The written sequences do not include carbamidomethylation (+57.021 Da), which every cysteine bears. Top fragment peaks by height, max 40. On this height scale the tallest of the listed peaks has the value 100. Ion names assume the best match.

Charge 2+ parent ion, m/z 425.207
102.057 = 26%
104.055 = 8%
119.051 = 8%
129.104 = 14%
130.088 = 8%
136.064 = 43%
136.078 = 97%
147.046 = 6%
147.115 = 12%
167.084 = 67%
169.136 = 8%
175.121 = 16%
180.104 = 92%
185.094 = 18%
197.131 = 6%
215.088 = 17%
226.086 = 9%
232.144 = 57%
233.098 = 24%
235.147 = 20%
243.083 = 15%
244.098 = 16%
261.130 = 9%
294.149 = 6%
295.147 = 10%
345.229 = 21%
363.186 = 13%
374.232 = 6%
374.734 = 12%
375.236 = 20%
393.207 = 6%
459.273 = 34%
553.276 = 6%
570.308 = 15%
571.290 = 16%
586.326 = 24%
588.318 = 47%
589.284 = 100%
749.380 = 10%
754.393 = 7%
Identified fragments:
m/z 175.121: y1
m/z 232.144: y2
m/z 345.229: y3
m/z 459.273: y4
m/z 588.318: y5
m/z 570.308: y5-H2O
m/z 571.290: y5-NH3
m/z 243.083: b2-H2O
m/z 102.057: a1
m/z 233.098: a2
m/z 104.055: immonium M
Top hit: EMENIGR selected as M+1 [0.90]; alternatively IM[Oxidation]PEGMR [0.05]
Formula: C33H57N11O13S
Matched intensity: 29%
Residues whose order the peaks leave open: E1-M2

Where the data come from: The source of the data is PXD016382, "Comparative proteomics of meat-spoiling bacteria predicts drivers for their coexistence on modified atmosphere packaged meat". Protein cleavage by trypsin. The spectra come from Q Exactive HF-X, and fragmentation was by HCD.